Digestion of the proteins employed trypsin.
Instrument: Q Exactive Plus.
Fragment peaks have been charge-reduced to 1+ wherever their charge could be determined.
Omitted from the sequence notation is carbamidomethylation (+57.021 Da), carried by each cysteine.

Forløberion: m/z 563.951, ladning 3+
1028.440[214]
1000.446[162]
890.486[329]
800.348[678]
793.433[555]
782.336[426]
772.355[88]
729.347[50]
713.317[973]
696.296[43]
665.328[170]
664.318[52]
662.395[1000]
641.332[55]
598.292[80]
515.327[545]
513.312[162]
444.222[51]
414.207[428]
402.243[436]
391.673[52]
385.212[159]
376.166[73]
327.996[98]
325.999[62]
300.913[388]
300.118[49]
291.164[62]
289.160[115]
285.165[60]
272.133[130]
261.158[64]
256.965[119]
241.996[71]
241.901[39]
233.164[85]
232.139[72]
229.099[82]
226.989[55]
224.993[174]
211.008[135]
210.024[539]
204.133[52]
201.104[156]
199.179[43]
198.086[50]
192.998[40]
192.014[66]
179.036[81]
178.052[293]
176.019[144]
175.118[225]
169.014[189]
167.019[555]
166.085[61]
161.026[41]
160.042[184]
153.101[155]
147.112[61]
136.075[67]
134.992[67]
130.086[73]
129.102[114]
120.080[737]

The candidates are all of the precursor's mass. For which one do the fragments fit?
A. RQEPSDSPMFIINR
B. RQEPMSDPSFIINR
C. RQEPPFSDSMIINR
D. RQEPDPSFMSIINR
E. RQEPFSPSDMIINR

Option A: RQEPSDSPMFIINR. b and y ions with a match: 13 for A, 9 for B, 6 for C, 6 for D and 6 for E.

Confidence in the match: 99%
Matched peaks:
y5 662.395
b6 713.317
immonium F 120.080
b7 800.348
y6 793.433
y4 515.327
y3 402.243
b3 414.207
b7-H2O 782.336
y7 890.486
y1 175.118
b9 1028.440
a9 1000.446
int. PM-CO 201.104
y2-NH3 272.133
y2 289.160
a7 772.355
int. FI-CO 233.164
int. PM 229.099
b5 598.292
int. PMF 376.166
int. FI 261.158
b2 285.165
b7-H2O++ 391.673
int. PSD 300.118
b6-NH3 696.296